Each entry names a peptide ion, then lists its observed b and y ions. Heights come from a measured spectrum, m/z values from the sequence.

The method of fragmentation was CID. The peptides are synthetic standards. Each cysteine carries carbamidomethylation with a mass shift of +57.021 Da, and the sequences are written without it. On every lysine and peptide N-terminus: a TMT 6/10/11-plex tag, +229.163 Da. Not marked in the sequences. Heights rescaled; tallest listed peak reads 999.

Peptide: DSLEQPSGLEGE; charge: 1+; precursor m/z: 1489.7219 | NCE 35
m/z 432.229, h 30, assignment b2; m/z 545.313, h 120, assignment b3; m/z 674.356, h 400, assignment b4; m/z 688.315, h 100, assignment y7; m/z 802.414, h 999, assignment b5
m/z 816.373, h 20, assignment y8; m/z 899.467, h 30, assignment b6; m/z 986.499, h 110, assignment b7; m/z 1043.521, h 180, assignment b8; m/z 1145.532, h 30, assignment y11
m/z 1156.605, h 310, assignment b9; m/z 1285.647, h 539, assignment b10; m/z 1342.669, h 160, assignment b11

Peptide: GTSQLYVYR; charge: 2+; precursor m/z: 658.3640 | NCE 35
m/z 287.192, h 70, assignment b1; m/z 338.182, h 100, assignment y2; m/z 388.239, h 70, assignment b2; m/z 437.251, h 70, assignment y3; m/z 475.271, h 90, assignment b3
m/z 600.314, h 140, assignment y4; m/z 603.330, h 420, assignment b4; m/z 713.398, h 100, assignment y5; m/z 716.414, h 869, assignment b5; m/z 841.457, h 100, assignment y6
m/z 879.477, h 999, assignment b6; m/z 928.489, h 190, assignment y7; m/z 978.546, h 909, assignment b7; m/z 1029.536, h 140, assignment y8; m/z 1141.609, h 440, assignment b8

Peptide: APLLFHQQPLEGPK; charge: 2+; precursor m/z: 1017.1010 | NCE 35
m/z 301.207, h 50, assignment b1; m/z 376.276, h 240, assignment y1; m/z 398.260, h 20, assignment b2; m/z 473.328, h 120, assignment y2; m/z 511.344, h 170, assignment b3
m/z 530.350, h 739, assignment y3; m/z 563.327, h 10, assignment y8^2+; m/z 582.840, h 40, assignment b8^2+; m/z 624.428, h 260, assignment b4; m/z 631.366, h 90, assignment b9^2+
m/z 659.393, h 80, assignment y4; m/z 687.908, h 10, assignment b10^2+; m/z 705.391, h 90, assignment y10^2+; m/z 761.933, h 40, assignment y11^2+; m/z 771.497, h 260, assignment b5
m/z 772.477, h 110, assignment y5; m/z 780.940, h 90, assignment b12^2+; m/z 818.475, h 20, assignment y12^2+; m/z 867.001, h 769, assignment y13^2+; m/z 869.529, h 859, assignment y6
m/z 908.556, h 210, assignment b6; m/z 997.588, h 380, assignment y7; m/z 1036.614, h 999, assignment b7; m/z 1125.646, h 220, assignment y8; m/z 1164.673, h 509, assignment b8
m/z 1261.725, h 60, assignment b9; m/z 1262.705, h 300, assignment y9; m/z 1374.810, h 80, assignment b10; m/z 1409.774, h 180, assignment y10; m/z 1503.852, h 839, assignment b11
m/z 1522.858, h 30, assignment y11; m/z 1560.874, h 100, assignment b12; m/z 1635.942, h 10, assignment y12; m/z 1657.926, h 30, assignment b13; m/z 1732.995, h 120, assignment y13

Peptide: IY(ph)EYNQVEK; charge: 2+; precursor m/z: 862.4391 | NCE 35
m/z 343.254, h 320, assignment b1; m/z 376.276, h 999, assignment y1; m/z 505.318, h 829, assignment y2; m/z 569.801, h 20, assignment y7^2+; m/z 586.284, h 260, assignment b2
m/z 604.387, h 629, assignment y3; m/z 691.316, h 20, assignment y8^2+; m/z 715.327, h 789, assignment b3; m/z 732.445, h 320, assignment y4; m/z 846.488, h 559, assignment y5
m/z 878.390, h 310, assignment b4; m/z 992.433, h 679, assignment b5; m/z 1009.552, h 789, assignment y6; m/z 1120.491, h 779, assignment b6; m/z 1138.594, h 360, assignment y7
m/z 1219.560, h 669, assignment b7; m/z 1348.602, h 979, assignment b8; m/z 1381.624, h 519, assignment y8

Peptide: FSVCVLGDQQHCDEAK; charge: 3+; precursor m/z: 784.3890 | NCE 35
m/z 376.276, h 414, assignment y1; m/z 377.239, h 646, assignment b1; m/z 426.210, h 37, assignment y5^2+; m/z 447.313, h 378, assignment y2; m/z 464.271, h 73, assignment b2
m/z 494.740, h 439, assignment y6^2+; m/z 558.769, h 122, assignment y7^2+; m/z 563.339, h 195, assignment b3; m/z 576.355, h 500, assignment y3; m/z 622.798, h 171, assignment y8^2+
m/z 680.312, h 110, assignment y9^2+; m/z 691.382, h 609, assignment y4; m/z 708.822, h 231, assignment y10^2+; m/z 723.370, h 244, assignment b4; m/z 750.877, h 402, assignment b11^2+
m/z 765.364, h 231, assignment y11^2+; m/z 814.899, h 49, assignment y12^2+; m/z 822.438, h 560, assignment b5; m/z 830.892, h 292, assignment b12^2+; m/z 851.413, h 999, assignment y5
m/z 888.406, h 475, assignment b13^2+; m/z 894.914, h 110, assignment y13^2+; m/z 935.522, h 426, assignment b6; m/z 944.448, h 61, assignment y14^2+; m/z 952.927, h 439, assignment b14^2+
m/z 987.964, h 158, assignment y15^2+; m/z 988.472, h 889, assignment y6; m/z 992.544, h 171, assignment b7; m/z 1107.571, h 987, assignment b8; m/z 1116.531, h 24, assignment y7
m/z 1235.629, h 171, assignment b9; m/z 1244.589, h 37, assignment y8; m/z 1363.688, h 353, assignment b10; m/z 1416.637, h 49, assignment y10; m/z 1500.747, h 24, assignment b11
m/z 1529.722, h 12, assignment y11

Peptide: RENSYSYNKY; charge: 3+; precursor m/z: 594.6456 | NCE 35
m/z 182.081, h 67, assignment y1; m/z 193.639, h 67, assignment b1^2+; m/z 258.161, h 100, assignment b2^2+; m/z 315.182, h 166, assignment b3^2+; m/z 327.195, h 33, assignment y3^2+
m/z 358.698, h 266, assignment b4^2+; m/z 386.271, h 100, assignment b1; m/z 408.726, h 67, assignment y4^2+; m/z 440.230, h 799, assignment b5^2+; m/z 452.242, h 100, assignment y5^2+
m/z 483.746, h 566, assignment b6^2+; m/z 515.314, h 133, assignment b2; m/z 533.774, h 33, assignment y6^2+; m/z 539.339, h 932, assignment y2; m/z 565.277, h 632, assignment b7^2+
m/z 577.290, h 566, assignment y7^2+; m/z 622.299, h 566, assignment b8^2+; m/z 629.357, h 67, assignment b3; m/z 653.382, h 999, assignment y3; m/z 698.833, h 67, assignment y9^2+
m/z 716.389, h 133, assignment b4; m/z 800.928, h 300, assignment b9^2+; m/z 816.445, h 566, assignment y4; m/z 879.452, h 266, assignment b5; m/z 903.477, h 599, assignment y5
m/z 966.484, h 166, assignment b6; m/z 1066.541, h 100, assignment y6; m/z 1129.548, h 67, assignment b7; m/z 1153.573, h 67, assignment y7; m/z 1243.590, h 33, assignment b8
m/z 1267.616, h 33, assignment y8

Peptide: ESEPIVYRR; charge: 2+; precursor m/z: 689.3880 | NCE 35
m/z 331.220, h 70, assignment y2; m/z 359.213, h 160, assignment b1; m/z 402.248, h 50, assignment y6^2+; m/z 446.245, h 70, assignment b2; m/z 494.283, h 30, assignment y3
m/z 510.285, h 140, assignment y8^2+; m/z 575.287, h 639, assignment b3; m/z 593.352, h 50, assignment y4; m/z 602.332, h 360, assignment b8^2+; m/z 672.340, h 230, assignment b4
m/z 785.424, h 130, assignment b5; m/z 803.489, h 500, assignment y6; m/z 884.493, h 170, assignment b6; m/z 932.531, h 30, assignment y7; m/z 1019.563, h 150, assignment y8
m/z 1047.556, h 100, assignment b7; m/z 1203.657, h 999, assignment b8

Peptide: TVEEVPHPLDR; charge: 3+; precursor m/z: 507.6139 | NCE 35
m/z 175.119, h 130, assignment y1; m/z 250.645, h 30, assignment y4^2+; m/z 290.146, h 20, assignment y2; m/z 319.174, h 290, assignment y5^2+; m/z 331.218, h 10, assignment b1
m/z 367.701, h 350, assignment y6^2+; m/z 403.230, h 30, assignment y3; m/z 417.235, h 180, assignment y7^2+; m/z 430.286, h 80, assignment b2; m/z 481.756, h 30, assignment y8^2+
m/z 500.283, h 789, assignment y4; m/z 511.279, h 230, assignment b7^2+; m/z 559.329, h 200, assignment b3; m/z 616.348, h 20, assignment b9^2+; m/z 637.342, h 190, assignment y5
m/z 673.861, h 460, assignment b10^2+; m/z 688.371, h 999, assignment b4; m/z 734.394, h 539, assignment y6; m/z 787.440, h 919, assignment b5; m/z 884.493, h 20, assignment b6
m/z 1021.552, h 20, assignment b7

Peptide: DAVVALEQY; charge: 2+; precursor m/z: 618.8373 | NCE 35
m/z 182.081, h 24, assignment y1; m/z 310.140, h 223, assignment y2; m/z 416.234, h 12, assignment b2; m/z 439.182, h 235, assignment y3; m/z 515.303, h 411, assignment b3
m/z 552.266, h 129, assignment y4; m/z 614.371, h 24, assignment b4; m/z 685.408, h 376, assignment b5; m/z 722.372, h 94, assignment y6; m/z 798.492, h 999, assignment b6
m/z 927.535, h 611, assignment b7; m/z 1055.593, h 35, assignment b8

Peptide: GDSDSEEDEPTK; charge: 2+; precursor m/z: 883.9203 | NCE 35
m/z 287.192, h 20, assignment b1; m/z 376.276, h 110, assignment y1; m/z 402.219, h 300, assignment b2; m/z 477.323, h 40, assignment y2; m/z 489.251, h 30, assignment b3
m/z 574.376, h 609, assignment y3; m/z 604.278, h 609, assignment b4; m/z 691.310, h 40, assignment b5; m/z 703.419, h 669, assignment y4; m/z 818.446, h 110, assignment y5
m/z 820.352, h 130, assignment b6; m/z 947.488, h 90, assignment y6; m/z 949.395, h 130, assignment b7; m/z 1064.422, h 999, assignment b8; m/z 1076.531, h 30, assignment y7
m/z 1163.563, h 440, assignment y8; m/z 1193.464, h 380, assignment b9; m/z 1278.590, h 30, assignment y9; m/z 1365.622, h 210, assignment y10; m/z 1391.565, h 20, assignment b11
m/z 1480.649, h 10, assignment y11